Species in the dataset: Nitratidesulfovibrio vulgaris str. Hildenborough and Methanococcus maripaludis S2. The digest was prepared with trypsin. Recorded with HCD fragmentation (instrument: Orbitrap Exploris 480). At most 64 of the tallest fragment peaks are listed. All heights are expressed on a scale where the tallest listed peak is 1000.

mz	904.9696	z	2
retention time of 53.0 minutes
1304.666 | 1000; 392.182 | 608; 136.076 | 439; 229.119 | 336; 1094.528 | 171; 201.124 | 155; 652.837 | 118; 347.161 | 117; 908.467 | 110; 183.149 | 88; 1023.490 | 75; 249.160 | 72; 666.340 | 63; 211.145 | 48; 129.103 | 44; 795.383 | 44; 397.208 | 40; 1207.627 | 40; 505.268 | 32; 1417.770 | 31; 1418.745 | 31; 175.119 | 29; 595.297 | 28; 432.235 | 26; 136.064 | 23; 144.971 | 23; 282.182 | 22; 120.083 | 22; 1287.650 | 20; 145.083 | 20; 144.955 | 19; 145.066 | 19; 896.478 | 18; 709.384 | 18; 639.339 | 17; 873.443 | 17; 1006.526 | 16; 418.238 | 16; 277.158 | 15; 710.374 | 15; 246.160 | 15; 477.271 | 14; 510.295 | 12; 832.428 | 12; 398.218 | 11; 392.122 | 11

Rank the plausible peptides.
- DIYIPIADLEAYWAR - firm

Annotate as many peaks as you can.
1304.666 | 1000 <y(11)>; 392.182 | 608 <b(3)>; 136.076 | 439 <imm Y>; 229.119 | 336 <b(2)>; 1094.528 | 171 <y(9)>; 201.124 | 155 <a(2)>; 652.837 | 118 <y(11)(2+)>; 347.161 | 117 <unknown>; 908.467 | 110 <y(7)>; 183.149 | 88 <int. IP-28>; 1023.490 | 75 <y(8)>; 249.160 | 72 <unknown>; 666.340 | 63 <y(5)>; 211.145 | 48 <int. IP>; 129.103 | 44 <unknown>; 795.383 | 44 <y(6)>; 397.208 | 40 <int. PIAD>; 1207.627 | 40 <y(10)>; 505.268 | 32 <b(4)>; 1417.770 | 31 <y(12)>; 1418.745 | 31 <unknown>; 175.119 | 29 <y(1)>; 595.297 | 28 <y(4)>; 432.235 | 26 <y(3)>; 136.064 | 23 <unknown>; 144.971 | 23 <unknown>; 282.182 | 22 <int. PIA>; 120.083 | 22 <unknown>; 1287.650 | 20 <y(11)-17>; 145.083 | 20 <unknown>; 144.955 | 19 <unknown>; 145.066 | 19 <unknown>; 896.478 | 18 <unknown>; 709.384 | 18 <y(12)(2+)>; 639.339 | 17 <int. PIADLE>; 873.443 | 17 <unknown>; 1006.526 | 16 <unknown>; 418.238 | 16 <unknown>; 277.158 | 15 <unknown>; 710.374 | 15 <unknown>; 246.160 | 15 <y(2)>; 477.271 | 14 <a(4)>; 510.295 | 12 <int. PIADL>; 832.428 | 12 <unknown>; 398.218 | 11 <unknown>; 392.122 | 11 <unknown>